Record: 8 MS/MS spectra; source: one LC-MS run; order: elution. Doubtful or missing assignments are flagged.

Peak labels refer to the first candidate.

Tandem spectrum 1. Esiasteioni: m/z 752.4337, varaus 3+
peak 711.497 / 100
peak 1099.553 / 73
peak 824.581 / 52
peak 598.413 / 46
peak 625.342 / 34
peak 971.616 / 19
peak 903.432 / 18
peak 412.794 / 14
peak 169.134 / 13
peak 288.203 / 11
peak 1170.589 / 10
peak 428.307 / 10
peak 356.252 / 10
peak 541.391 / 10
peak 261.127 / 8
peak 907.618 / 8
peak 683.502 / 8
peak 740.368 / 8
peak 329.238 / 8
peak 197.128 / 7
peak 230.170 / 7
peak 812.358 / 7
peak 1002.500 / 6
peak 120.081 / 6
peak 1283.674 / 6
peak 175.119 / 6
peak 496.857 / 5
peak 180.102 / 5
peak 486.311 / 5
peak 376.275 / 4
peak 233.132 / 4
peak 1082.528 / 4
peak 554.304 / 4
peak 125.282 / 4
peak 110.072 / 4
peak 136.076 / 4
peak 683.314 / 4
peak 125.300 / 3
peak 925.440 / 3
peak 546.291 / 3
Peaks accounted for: [(175.12, "y1 +R"), (288.20, "y2 +L"), (554.30, "y4 +HE"), (625.34, "y5 +A"), (740.37, "y6 +D"), (903.43, "y7 +Y"), (1002.50, "y8 +V"), (1099.55, "y9 +P"), (1170.59, "y10 +A"), (1283.67, "y11 +L"), (329.24, "b1 +[TMT6plex]-V"), (428.31, "b2 +V"), (541.39, "b3 +L"), (598.41, "b4 +G"), (711.50, "b5 +L"), (824.58, "b6 +L"), (971.62, "b7 +M[Oxidation]"), (1082.53, "y9-NH3"), (907.62, "b7-CH4SO"), (683.50, "a5"), (169.13, "internal-PV-CO"), (197.13, "internal-PV"), (233.13, "internal-LM[Oxidation]-CO"), (261.13, "internal-LM[Oxidation]"), (683.31, "internal-PVYDAH"), (110.07, "immonium H"), (136.08, "immonium Y"), (230.17, "cleaved tag")]
Matches:
#1 [TMT6plex]-VVLGLLM[Oxidation]LAPVYDAHELR at M+1	very strong

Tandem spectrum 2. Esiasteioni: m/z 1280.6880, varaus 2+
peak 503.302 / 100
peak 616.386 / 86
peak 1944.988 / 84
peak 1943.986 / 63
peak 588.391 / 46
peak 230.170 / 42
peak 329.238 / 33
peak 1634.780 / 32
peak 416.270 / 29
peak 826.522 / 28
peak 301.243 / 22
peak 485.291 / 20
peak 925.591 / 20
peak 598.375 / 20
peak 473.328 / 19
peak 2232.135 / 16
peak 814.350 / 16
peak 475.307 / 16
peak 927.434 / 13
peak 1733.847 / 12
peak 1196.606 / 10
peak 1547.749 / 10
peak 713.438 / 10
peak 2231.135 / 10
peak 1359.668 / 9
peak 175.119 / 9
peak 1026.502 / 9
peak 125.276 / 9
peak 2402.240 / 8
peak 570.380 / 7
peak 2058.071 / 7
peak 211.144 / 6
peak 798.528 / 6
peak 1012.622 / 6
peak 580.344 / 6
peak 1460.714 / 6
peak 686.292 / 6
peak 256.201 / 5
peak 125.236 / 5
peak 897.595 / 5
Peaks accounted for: [(175.12, "y1 +R"), (686.29, "y5"), (814.35, "y7 +GA"), (927.43, "y8 +L"), (1026.50, "y9 +V"), (1196.61, "y11 +GL"), (1359.67, "y12 +Y"), (1460.71, "y13 +T"), (1547.75, "y14 +S"), (1634.78, "y15 +S"), (1733.85, "y16 +V"), (1943.99, "y18 +PL"), (2231.14, "y21 +SSL"), (329.24, "b1 +[TMT6plex]-V"), (416.27, "b2 +S"), (503.30, "b3 +S"), (616.39, "b4 +L"), (713.44, "b5 +P"), (826.52, "b6 +L"), (925.59, "b7 +V"), (1012.62, "b8 +S"), (485.29, "b3-H2O"), (598.38, "b4-H2O"), (301.24, "a1"), (475.31, "a3"), (588.39, "a4"), (798.53, "a6"), (897.60, "a7"), (211.14, "internal-LP"), (230.17, "cleaved tag"), (1944.99, "y18 iso1"), (2232.14, "y21 iso1")]
Matches:
#1 [TMT6plex]-VSSLPLVSSTYGLVLGAYC[Carbamidomethyl]STR at M+1	very strong

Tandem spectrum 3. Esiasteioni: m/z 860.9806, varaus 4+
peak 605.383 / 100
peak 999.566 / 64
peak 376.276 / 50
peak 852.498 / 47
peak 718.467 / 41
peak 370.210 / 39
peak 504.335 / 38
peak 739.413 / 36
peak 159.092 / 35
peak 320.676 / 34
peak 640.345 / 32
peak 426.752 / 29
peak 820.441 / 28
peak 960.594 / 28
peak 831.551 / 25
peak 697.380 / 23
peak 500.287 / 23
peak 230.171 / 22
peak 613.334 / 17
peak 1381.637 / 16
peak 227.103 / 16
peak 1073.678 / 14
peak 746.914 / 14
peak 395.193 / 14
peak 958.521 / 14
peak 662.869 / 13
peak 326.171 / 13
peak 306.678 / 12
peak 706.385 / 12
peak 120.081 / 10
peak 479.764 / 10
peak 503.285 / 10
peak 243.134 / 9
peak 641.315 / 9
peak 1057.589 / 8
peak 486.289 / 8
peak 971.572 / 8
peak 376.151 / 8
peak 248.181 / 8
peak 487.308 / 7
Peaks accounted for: [(376.28, "y1 +K[TMT6plex]"), (504.34, "y2 +Q"), (605.38, "y3 +T"), (718.47, "y4 +I"), (831.55, "y5 +L"), (960.59, "y6 +E"), (1073.68, "y7 +L"), (503.29, "b2 +[TMT6plex]-C[Carbamidomethyl]L"), (640.35, "b3 +H"), (320.68, "b3++"), (739.41, "b4 +V"), (370.21, "b4++"), (852.50, "b5 +L"), (426.75, "b5++"), (999.57, "b6 +F"), (500.29, "b6++"), (613.33, "b8++ +PE"), (662.87, "b9++ +V"), (706.39, "b10++ +S"), (820.44, "b12++ +VE"), (487.31, "y2-NH3"), (697.38, "b10-H2O++"), (746.91, "b11-H2O++"), (971.57, "a6"), (227.10, "internal-PE"), (243.13, "internal-EL"), (326.17, "internal-PEV"), (641.32, "internal-PEVSVE"), (120.08, "immonium F"), (159.09, "immonium W"), (230.17, "cleaved tag")]
Matches:
#1 [TMT6plex]-C[Carbamidomethyl]LHVLFPEVSVELQQGNWLELITQK[TMT6plex] at M+2	strong

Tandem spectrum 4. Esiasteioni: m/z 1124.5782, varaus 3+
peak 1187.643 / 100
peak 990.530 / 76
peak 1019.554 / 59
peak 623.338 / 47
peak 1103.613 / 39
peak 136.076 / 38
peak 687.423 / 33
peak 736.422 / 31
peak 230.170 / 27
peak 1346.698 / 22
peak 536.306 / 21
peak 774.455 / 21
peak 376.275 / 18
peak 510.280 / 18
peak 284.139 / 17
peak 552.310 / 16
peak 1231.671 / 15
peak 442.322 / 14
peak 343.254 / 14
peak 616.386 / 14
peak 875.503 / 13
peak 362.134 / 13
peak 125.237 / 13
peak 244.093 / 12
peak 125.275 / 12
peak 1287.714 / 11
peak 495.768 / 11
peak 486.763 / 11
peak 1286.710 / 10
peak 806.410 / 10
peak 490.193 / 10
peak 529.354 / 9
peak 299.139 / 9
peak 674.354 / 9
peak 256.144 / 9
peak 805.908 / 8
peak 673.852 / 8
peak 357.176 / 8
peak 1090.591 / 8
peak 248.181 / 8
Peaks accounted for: [(376.28, "y1 +K[TMT6plex]"), (536.31, "y2 +C[Carbamidomethyl]"), (623.34, "y3 +S"), (736.42, "y4 +L"), (1019.55, "y6 +PW"), (510.28, "y6++"), (1090.59, "y7 +A"), (1187.64, "y8 +P"), (1286.71, "y9 +V"), (343.25, "b1 +[TMT6plex]-I"), (442.32, "b2 +V"), (529.35, "b3 +S"), (616.39, "b4 +S"), (687.42, "b5 +A"), (774.46, "b6 +S"), (875.50, "b7 +T"), (990.53, "b8 +D"), (1103.61, "b9 +L"), (1231.67, "b10 +Q"), (1346.70, "b11 +D"), (244.09, "internal-QD"), (256.14, "internal-PW-CO"), (284.14, "internal-PW"), (357.18, "internal-DLQ"), (136.08, "immonium Y"), (230.17, "cleaved tag"), (1287.71, "y9 iso1")]
Matches:
#1 [TMT6plex]-IVSSASTDLQDYTYYFVPAPWLSC[Carbamidomethyl]K[TMT6plex] at M+2	very strong

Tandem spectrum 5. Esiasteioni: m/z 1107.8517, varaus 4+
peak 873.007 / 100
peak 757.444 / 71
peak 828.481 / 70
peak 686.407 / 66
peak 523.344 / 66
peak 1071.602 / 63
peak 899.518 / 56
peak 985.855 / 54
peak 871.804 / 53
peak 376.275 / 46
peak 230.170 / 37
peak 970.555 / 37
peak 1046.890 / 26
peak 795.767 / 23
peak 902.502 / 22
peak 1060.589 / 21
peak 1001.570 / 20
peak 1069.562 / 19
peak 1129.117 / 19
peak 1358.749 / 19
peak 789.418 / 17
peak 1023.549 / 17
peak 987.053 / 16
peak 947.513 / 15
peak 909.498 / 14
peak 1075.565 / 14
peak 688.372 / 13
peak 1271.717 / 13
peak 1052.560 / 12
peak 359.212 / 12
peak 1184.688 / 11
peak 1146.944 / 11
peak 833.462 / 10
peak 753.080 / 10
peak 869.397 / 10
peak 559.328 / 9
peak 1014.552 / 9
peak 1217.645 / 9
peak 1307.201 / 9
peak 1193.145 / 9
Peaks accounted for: [(376.28, "y1 +K[TMT6plex]"), (523.34, "y2 +F"), (686.41, "y3 +Y"), (757.44, "y4 +A"), (828.48, "y5 +A"), (899.52, "y6 +A"), (970.56, "y7 +A"), (1071.60, "y8 +T"), (1184.69, "y9 +I"), (1271.72, "y10 +S"), (1358.75, "y11 +S"), (359.21, "b1 +[TMT6plex]-E"), (559.33, "b3 +TV"), (688.37, "b4 +E"), (789.42, "b5 +T"), (902.50, "b6 +L"), (1001.57, "b7 +V"), (1217.65, "b9 +SE"), (873.01, "b12++ +GLK[TMT6plex]"), (987.05, "b14++ +PM"), (1060.59, "b15++ +F"), (1129.12, "b16++ +H"), (753.08, "b16+++"), (1193.15, "b17++ +Q"), (795.77, "b17+++"), (833.46, "b18+++ +L"), (1307.20, "b19++ +D"), (871.80, "b19+++"), (909.50, "b20+++ +I"), (947.51, "b21+++ +N"), (985.86, "b22+++ +D"), (1023.55, "b23+++ +L"), (1052.56, "b24+++ +S"), (230.17, "cleaved tag")]
Matches:
#1 [TMT6plex]-ETVETLVSEGLK[TMT6plex]PMFHQLDINDLSSITAAAAYFK[TMT6plex] at M+2	strong
#2 [TMT6plex]-ETVETLVSEGLK[TMT6plex]PMFHQLDIN[Deamidated]DLSSITAAAAYFK[TMT6plex] at M+1	very weak
The 1 Da shift has two readings: isotope or deamidation.

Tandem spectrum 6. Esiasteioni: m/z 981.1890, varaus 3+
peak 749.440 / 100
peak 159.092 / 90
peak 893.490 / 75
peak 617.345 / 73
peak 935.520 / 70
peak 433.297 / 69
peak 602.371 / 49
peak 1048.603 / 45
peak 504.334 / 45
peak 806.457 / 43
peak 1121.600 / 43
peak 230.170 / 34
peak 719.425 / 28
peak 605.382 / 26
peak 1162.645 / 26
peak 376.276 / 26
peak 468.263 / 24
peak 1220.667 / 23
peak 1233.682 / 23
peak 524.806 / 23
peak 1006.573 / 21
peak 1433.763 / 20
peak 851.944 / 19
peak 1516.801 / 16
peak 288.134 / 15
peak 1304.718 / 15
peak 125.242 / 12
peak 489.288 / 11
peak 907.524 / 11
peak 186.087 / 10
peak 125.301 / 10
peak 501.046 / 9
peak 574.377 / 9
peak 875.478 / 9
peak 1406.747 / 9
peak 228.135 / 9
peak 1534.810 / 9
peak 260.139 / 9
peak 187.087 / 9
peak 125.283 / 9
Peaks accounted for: [(376.28, "y1 +K[TMT6plex]"), (433.30, "y2 +G"), (504.33, "y3 +A"), (605.38, "y4 +T"), (719.43, "y5 +N"), (806.46, "y6 +S"), (893.49, "y7 +S"), (1006.57, "y8 +I"), (1121.60, "y9 +D"), (1220.67, "y10 +V"), (1406.75, "y11 +W"), (489.29, "b3 +[TMT6plex]-TTG"), (602.37, "b4 +I"), (749.44, "b5 +F"), (935.52, "b6 +W"), (1048.60, "b7 +L"), (1162.65, "b8 +N"), (1233.68, "b9 +A"), (1304.72, "b10 +A"), (1433.76, "b11 +E"), (1534.81, "b12 +T"), (875.48, "y7-H2O"), (1516.80, "b12-H2O"), (574.38, "a4"), (907.52, "a6"), (186.09, "internal-NA"), (228.14, "internal-LN"), (260.14, "internal-TW-CO"), (288.13, "internal-TW"), (159.09, "immonium W"), (230.17, "cleaved tag")]
Matches:
#1 [TMT6plex]-TTGIFWLNAAETWVDISSNTAGK[TMT6plex] at M+1	very strong

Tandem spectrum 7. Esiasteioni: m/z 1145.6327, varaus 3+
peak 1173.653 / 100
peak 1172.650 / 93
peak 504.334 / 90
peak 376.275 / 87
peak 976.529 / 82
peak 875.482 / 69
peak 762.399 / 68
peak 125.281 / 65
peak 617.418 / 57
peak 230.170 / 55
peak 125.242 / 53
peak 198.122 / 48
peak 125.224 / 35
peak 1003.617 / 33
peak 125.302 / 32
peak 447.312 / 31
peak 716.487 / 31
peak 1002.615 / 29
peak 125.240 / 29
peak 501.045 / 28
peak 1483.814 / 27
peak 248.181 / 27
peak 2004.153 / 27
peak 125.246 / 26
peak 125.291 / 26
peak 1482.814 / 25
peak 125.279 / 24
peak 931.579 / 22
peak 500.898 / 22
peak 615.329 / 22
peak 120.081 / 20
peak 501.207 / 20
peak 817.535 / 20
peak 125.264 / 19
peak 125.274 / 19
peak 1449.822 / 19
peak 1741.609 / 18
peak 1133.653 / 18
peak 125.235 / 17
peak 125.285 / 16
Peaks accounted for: [(376.28, "y1 +K[TMT6plex]"), (447.31, "y2 +A"), (504.33, "y3 +G"), (617.42, "y4 +L"), (716.49, "y5 +V"), (817.54, "y6 +T"), (931.58, "y7 +N"), (1002.62, "y8 +A"), (1133.65, "y9 +M"), (615.33, "b4"), (762.40, "b5 +F"), (875.48, "b6 +I"), (976.53, "b7 +T"), (1172.65, "b9 +PV"), (1482.81, "b13"), (120.08, "immonium F"), (230.17, "cleaved tag"), (1003.62, "y8 iso1"), (1173.65, "b9 iso1"), (1483.81, "b13 iso1")]
Matches:
#1 [TMT6plex]-EQAGFITPVPGGVGPMTVAM[Oxidation]LMANTVLGAK[TMT6plex] at M+3	weak
#2 [TMT6plex]-EQAGFITPVPGGVGPM[Oxidation]TVAMLMANTVLGAK[TMT6plex] at M+3	weak
The peaks do not settle the modification site.

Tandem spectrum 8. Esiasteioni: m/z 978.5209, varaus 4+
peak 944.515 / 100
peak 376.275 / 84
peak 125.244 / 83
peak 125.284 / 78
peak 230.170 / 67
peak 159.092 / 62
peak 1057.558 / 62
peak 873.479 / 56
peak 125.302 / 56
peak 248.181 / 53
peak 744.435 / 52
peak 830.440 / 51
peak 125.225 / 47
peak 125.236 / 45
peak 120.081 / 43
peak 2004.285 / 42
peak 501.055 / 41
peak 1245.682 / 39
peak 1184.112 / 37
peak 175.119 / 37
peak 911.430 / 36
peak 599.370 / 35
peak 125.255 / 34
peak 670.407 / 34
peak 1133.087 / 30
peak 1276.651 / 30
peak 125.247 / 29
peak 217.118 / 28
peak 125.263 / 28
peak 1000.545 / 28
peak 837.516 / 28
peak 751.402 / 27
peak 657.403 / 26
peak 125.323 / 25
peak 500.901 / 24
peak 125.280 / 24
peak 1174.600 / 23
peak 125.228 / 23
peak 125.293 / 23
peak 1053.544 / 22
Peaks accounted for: [(175.12, "y1 +R"), (657.40, "y5"), (744.44, "y6 +S"), (873.48, "y7 +E"), (944.52, "y8 +A"), (1245.68, "y11 +TSL"), (599.37, "b3 +[TMT6plex]-QQI"), (670.41, "b4 +A"), (830.44, "b5 +C[Carbamidomethyl]"), (1000.55, "b7 +IG"), (1057.56, "b8 +G"), (1133.09, "b18++"), (1276.65, "b20++ +TW"), (1174.60, "b19-H2O++"), (159.09, "immonium W"), (230.17, "cleaved tag")]
Matches:
#1 [TMT6plex]-QQIAC[Carbamidomethyl]IGGPPNIC[Carbamidomethyl]LDRLETWITSLAESQLQIR at M+1	strong

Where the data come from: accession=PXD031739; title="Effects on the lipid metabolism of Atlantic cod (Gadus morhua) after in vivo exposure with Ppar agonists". organism=Gadus morhua. Juvenile male Atlantic cod were injected with the Ppar agonists WY-14,643 or GW501516 at low and high dose, or with solvent control. Liver proteomics with TMT 10-plex labelling was used to study effects on lipid metabolism. The sample: material: liver. The proteins were cleaved with trypsin. Spectra were recorded on Q Exactive using HCD fragmentation.